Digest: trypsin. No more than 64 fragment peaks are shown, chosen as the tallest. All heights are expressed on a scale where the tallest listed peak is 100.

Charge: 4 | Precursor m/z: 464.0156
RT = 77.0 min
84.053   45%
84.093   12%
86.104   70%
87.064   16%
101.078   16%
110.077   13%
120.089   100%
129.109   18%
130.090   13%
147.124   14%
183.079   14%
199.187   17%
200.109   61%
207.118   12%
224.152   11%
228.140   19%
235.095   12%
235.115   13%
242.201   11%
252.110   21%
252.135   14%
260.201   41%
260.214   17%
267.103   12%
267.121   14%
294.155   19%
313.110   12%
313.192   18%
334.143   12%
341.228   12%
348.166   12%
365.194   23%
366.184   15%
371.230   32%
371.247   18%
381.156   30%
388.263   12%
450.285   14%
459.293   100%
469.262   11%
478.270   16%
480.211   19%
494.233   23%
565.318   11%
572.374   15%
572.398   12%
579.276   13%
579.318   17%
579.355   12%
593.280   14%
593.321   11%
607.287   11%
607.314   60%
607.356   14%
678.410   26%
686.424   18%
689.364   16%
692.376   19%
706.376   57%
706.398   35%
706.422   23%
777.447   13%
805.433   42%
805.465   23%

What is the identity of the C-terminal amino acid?
K (lysine).

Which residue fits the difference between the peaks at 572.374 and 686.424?
Subtraction gives 114.050, which matches the residue mass of asparagine (N) (114.043).

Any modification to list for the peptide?
None.

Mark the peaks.
260.20,y2
388.26,y3
459.29,y4
572.37,y5
686.42,y6
341.23,b3
478.27,b4
607.31,b5
706.40,b6
805.47,b7
130.09,y1-NH3
371.23,y3-NH3
565.32,y10-H2O 2+
805.43,y14-NH3 2+
689.36,b6-NH3
199.19,a2
450.29,a4
313.19,IAQ internal
348.17,HEV-H2O internal
365.19,LNH internal
366.18,HEV internal
381.16,NHE internal
494.23,LNHE internal

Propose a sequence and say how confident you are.
LLNHEVVFSQNIAQLK
Match confidence: 99%
Runners-up: none in contention